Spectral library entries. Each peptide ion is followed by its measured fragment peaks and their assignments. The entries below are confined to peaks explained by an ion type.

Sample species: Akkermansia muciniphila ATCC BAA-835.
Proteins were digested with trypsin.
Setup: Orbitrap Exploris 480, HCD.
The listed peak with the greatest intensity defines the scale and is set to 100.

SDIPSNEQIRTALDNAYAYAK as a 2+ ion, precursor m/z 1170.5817
129.10	49	y1-H2O
130.09	20	y1-NH3
136.08	35	immonium Y
147.11	45	y1
218.15	84	y2
316.15	14	b3
381.21	100	y3
452.25	72	y4
615.31	35	y5
800.39	57	y7
855.42	21	y15-NH3 2+
863.93	43	y15 2+
915.42	19	y8
1069.55	25	y19 2+
1540.76	21	b14
Conf.: firm

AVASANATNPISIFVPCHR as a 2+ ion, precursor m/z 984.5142
110.07	17	immonium H
171.11	10	b2
175.12	12	y1
242.15	8	b3
311.17	8	b4-H2O
415.19	8	y3
512.24	100	y4
585.30	15	b7
611.31	23	y5
668.34	8	b8-H2O
758.38	35	y6
782.38	9	b9-H2O
800.39	9	b9
871.47	14	y7
958.49	36	y8
976.00	15	precursor-NH3 2+
1168.63	98	y10
1282.67	32	y11
1383.72	31	y12
1454.75	12	y13
1568.79	13	y14
Conf.: firm

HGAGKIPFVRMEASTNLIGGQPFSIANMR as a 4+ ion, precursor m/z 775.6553
101.07	9	immonium Q
110.07	8	immonium H
115.05	5	int(GG)
120.08	5	immonium F
175.12	4	y1
186.09	4	int(GQ)
195.09	7	b2
217.13	12	int(PF-CO)
243.11	5	int(GGQ)
245.13	9	int(PF)
266.12	3	b3
332.16	3	int(PFS)
356.20	3	int(IGGQ)
420.20	4	y3
451.24	6	b5
459.24	3	y8-H2O 2+
468.24	31	y8 2+
491.24	15	y4
523.27	5	y9-H2O 2+
546.31	11	b6-H2O
564.33	10	b6
566.29	20	b16 3+
603.99	9	b17 3+
604.32	18	y5
691.36	28	y6
741.39	4	b14 2+
782.91	7	b15-H2O 2+
791.91	10	b15 2+
838.42	17	y7
839.93	7	b16-H2O 2+
840.43	9	b16-H2O 2+ M+1
848.93	92	b16 2+
896.47	4	b17-H2O 2+
896.97	6	b17-NH3 2+
905.48	78	b17 2+
918.45	4	y8-NH3
935.48	100	y8
962.02	18	b18 2+
990.53	7	b19 2+
1019.04	10	b20 2+
1046.52	3	y9-NH3
1063.54	4	y9
1083.08	18	b21 2+
1120.55	6	y10
1160.55	8	y11-NH3
1177.58	33	y11
1290.66	4	y12
Conf.: firm